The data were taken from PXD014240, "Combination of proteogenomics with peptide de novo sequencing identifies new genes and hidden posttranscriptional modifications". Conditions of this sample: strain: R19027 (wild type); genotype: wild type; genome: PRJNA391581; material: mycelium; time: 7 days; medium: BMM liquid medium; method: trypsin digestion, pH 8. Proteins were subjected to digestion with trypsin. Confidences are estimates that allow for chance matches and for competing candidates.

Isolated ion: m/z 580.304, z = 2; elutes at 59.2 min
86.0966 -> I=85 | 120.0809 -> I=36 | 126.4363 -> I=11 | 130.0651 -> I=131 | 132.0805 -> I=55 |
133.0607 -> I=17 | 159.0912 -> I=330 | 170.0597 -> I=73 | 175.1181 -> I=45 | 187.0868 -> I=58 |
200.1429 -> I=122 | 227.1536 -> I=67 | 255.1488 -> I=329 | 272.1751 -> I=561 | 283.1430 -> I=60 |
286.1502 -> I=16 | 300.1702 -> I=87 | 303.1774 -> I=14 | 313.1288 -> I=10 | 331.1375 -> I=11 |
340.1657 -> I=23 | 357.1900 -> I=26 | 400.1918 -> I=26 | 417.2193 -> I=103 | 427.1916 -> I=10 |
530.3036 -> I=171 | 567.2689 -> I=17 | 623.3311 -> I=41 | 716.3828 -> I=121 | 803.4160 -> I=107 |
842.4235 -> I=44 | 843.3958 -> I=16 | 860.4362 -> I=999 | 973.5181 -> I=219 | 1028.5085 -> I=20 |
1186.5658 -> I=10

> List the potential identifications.
WLGSWLNQR (0.99)

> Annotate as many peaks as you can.
86.0966  L/I immonium
159.0912  W immonium
175.1181  y1
272.1751  a2
286.1502  y2-NH3
300.1702  b2
303.1774  y2
313.1288  int GSW-H2O
331.1375  int GSW
357.1900  b3
400.1918  y3-NH3
417.2193  y3
530.3036  y4
716.3828  y5
803.4160  y6
842.4235  y7-H2O
860.4362  y7
973.5181  y8

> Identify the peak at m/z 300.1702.
Identity of m/z 300.1702: b2 - the first 2 residues (WL), charge 1+.

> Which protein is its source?
prephenate dehydratase (SMACR_12089, A0A8S8ZTI3), residues 381 to 389.

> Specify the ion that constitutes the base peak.
m/z 860.4362 corresponds to y7, i.e. the last 7 residues (GSWLNQR), charge 1+.